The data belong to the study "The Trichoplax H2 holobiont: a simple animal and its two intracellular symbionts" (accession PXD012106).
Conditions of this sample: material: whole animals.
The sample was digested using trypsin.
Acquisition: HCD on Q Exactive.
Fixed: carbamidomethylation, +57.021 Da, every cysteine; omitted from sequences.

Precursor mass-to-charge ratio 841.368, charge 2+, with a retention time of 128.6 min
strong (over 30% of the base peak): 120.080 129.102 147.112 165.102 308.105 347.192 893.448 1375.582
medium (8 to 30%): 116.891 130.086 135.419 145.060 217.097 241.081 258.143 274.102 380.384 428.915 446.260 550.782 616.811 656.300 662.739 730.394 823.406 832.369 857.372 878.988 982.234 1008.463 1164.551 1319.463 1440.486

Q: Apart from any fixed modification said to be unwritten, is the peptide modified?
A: No, there is none to report.

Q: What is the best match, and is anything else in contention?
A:
#1 SGEEDGVDYHFVAEK: 99%

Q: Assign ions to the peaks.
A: immonium F at 120.080, y3 at 347.192, y1 at 147.112, y7 at 893.448, y1-H2O at 129.102, b3 at 274.102, precursor-H2O++ at 832.369, y4 at 446.260, y1-NH3 at 130.086, y6 at 730.394, y8 at 1008.463, y10 at 1164.551, b2 at 145.060, y2-H2O at 258.143

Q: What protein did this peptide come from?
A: MAGUK p55 subfamily member 2 (TRIADDRAFT_63748, B3RRY4, Trichoplax adhaerens), residues 404 to 418.

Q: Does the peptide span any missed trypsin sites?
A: No.

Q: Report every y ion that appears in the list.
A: y1, y3, y4, y6, y7, y8 and y10.